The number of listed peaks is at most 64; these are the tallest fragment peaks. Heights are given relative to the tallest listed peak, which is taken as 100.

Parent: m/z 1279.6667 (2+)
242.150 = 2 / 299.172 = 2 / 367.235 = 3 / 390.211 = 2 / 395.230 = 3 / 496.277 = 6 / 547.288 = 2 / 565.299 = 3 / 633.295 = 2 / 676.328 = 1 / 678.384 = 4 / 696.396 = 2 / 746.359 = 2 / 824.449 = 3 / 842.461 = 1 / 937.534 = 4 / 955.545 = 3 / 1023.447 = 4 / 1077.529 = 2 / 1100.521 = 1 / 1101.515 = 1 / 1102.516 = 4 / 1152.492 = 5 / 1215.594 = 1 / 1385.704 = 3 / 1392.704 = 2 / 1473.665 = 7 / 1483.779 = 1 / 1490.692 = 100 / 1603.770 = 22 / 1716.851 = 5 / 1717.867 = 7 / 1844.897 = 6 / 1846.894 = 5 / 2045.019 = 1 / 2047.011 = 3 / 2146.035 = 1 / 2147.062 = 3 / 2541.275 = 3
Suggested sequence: QLGITSLELLPIQEFNENENTR
Confidence in the match: very likely
Modifications: none | Elemental formula: C111H180N30O39 | Calculated mass: 2557.3024 Da | Error: +6.4 ppm | Intensity explained: 79% | Bond coverage: 10 of 21 | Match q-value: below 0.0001 | Protein match: Glycogen debranching protein GlgX (glgX, A0A0B7GWI8) | Measured neutral mass: 2557.319 Da
Assignments:
390.21: y3
633.30: y5
1023.45: y8
1152.49: y9
1490.69: y12
1603.77: y13
1716.85: y14
2147.06: y18
242.15: b2
299.17: b3
842.46: b8
955.55: b9
1473.67: y12-NH3
395.23: b4-NH3
496.28: b5-NH3
696.40: b7-NH3
824.45: b8-H2O
937.53: b9-H2O
1717.87: y14 M+1

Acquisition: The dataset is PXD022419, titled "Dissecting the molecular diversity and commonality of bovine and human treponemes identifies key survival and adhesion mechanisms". Sample details: organism: Treponema phagedenis; material: cell pellet. Enzyme: trypsin. The peptides were measured on Q Exactive.